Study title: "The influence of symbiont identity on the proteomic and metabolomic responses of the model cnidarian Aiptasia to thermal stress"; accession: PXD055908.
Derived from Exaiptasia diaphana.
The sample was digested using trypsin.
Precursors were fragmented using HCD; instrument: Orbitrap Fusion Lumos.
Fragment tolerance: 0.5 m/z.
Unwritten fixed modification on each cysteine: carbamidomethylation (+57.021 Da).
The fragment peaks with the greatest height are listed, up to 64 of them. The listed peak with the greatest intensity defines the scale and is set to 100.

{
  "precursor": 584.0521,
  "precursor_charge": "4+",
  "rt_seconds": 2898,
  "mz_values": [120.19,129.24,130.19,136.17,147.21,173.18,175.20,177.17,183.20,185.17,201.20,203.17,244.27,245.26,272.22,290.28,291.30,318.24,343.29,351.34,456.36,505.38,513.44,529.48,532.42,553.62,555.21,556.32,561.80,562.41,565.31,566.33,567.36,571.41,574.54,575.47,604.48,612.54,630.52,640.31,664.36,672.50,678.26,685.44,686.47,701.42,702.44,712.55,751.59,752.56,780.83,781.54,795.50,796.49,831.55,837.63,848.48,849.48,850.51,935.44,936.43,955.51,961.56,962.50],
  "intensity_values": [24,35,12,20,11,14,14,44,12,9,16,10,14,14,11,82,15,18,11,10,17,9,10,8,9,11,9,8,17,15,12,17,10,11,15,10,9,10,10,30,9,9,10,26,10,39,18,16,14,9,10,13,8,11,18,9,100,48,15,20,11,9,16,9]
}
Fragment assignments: 120.19 is F immonium, 173.18 is b2, 175.20 is y1, 290.28 is y2, 351.34 is y6(2+), 505.38 is y4, 513.44 is y9(2+) or b5, 561.80 is y10(2+), 612.54 is y11(2+), 640.31 is y17(3+), 701.42 is y6, 702.44 is y6+i, 712.55 is y13(2+), 780.83 is y14(2+), 837.63 is y15(2+)
Proposed sequence: DGENPFIHSLTPPVKPVTNDR, probability 0.99
Modified residues: none; Formula: C103H161N29O33; Monoisotopic mass: 2332.1812 Da; Precursor mass error: -0.8 ppm; Intensity explained: 28%; Protein: C2 domain-containing protein (A0A913XBU8); Residues: 693-713; Precursor neutral mass: 2332.179 Da; Order taken from the database: D1-G2, E3-N4, P5-F6, S9-L10, P12-K15, P16-V17, T18-N19